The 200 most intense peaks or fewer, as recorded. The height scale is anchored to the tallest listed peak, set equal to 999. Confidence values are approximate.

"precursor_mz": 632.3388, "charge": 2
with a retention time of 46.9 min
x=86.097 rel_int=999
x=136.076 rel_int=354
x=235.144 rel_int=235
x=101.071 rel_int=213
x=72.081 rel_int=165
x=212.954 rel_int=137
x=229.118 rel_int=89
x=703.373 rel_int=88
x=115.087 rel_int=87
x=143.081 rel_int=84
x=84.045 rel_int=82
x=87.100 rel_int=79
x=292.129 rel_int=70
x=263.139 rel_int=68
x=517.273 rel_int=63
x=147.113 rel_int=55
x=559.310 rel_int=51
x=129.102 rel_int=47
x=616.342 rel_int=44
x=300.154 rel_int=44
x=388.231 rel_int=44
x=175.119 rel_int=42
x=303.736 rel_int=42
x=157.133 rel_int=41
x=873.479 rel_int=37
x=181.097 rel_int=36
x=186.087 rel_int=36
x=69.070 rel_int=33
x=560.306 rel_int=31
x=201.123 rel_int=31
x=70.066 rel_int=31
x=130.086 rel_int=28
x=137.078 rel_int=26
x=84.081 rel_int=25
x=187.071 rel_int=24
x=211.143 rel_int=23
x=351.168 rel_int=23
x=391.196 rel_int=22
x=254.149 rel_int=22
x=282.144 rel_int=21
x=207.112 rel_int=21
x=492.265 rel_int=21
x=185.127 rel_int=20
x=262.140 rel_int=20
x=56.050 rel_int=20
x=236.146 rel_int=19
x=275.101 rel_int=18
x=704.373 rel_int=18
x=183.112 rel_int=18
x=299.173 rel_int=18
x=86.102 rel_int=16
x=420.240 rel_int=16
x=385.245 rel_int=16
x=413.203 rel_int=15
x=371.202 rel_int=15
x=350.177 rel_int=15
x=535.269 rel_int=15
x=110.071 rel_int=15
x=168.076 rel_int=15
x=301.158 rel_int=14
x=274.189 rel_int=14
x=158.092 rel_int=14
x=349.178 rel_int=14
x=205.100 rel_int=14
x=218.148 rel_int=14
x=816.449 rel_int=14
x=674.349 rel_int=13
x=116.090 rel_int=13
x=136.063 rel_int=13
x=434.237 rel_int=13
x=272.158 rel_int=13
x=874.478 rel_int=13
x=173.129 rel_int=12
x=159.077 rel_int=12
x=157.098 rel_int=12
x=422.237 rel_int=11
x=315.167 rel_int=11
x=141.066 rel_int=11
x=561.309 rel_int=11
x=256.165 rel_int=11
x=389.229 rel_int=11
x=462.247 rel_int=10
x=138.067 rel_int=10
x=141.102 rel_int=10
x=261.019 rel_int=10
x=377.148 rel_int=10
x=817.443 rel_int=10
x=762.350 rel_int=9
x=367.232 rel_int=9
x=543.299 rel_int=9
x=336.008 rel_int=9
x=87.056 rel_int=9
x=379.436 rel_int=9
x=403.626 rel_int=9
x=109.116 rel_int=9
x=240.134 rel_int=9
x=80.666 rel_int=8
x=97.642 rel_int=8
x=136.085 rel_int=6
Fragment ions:
immonium L/I	86.097
immonium Y	136.076
a2+	235.144
immonium Q	101.071
immonium V	72.081
internal VE	229.118
y6+	703.373
immonium E-H2O	84.045
immonium L/I isotope	87.100
internal YQ	292.129
b2+	263.139
y4+	517.273
y5+	616.342
y3+	388.231
y1+	175.119
y8+	873.479
internal QG	186.087
internal LS	201.123
immonium Y isotope	137.078
b3+	391.196
y9-H2O++	492.265
a2+ isotope	236.146
y6+ isotope	704.373
internal LS-H2O	183.112
internal QGL	299.173
y3-NH3+	371.202
y2+	274.189
y1-NH3+	158.092
y8+ isotope	874.478
internal LS-CO	173.129
immonium N	87.056
Sequence: VYQGLSVENVR, probability 99%
Mods: none | Molecular formula: C55H90N16O18 | Error: +0.9 ppm | Matched intensity: 67% | Cleavages seen: 8 of 10 | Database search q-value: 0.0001 | Observed mass: 1262.663 Da | Order taken from the database: V1-Y2, G4-L5

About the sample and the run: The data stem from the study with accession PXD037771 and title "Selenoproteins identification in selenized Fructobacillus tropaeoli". Biological source: Fructobacillus tropaeoli. Recorded for this sample: strain: CRL 2034; material: cell-free extract; medium: MRSf; time: 24 h growth; extract: size-exclusion chromatography selenium peak fraction, trypsin digest. The digest was prepared with trypsin. The mass spectrometer used was Q Exactive HF, with HCD as the fragmentation method.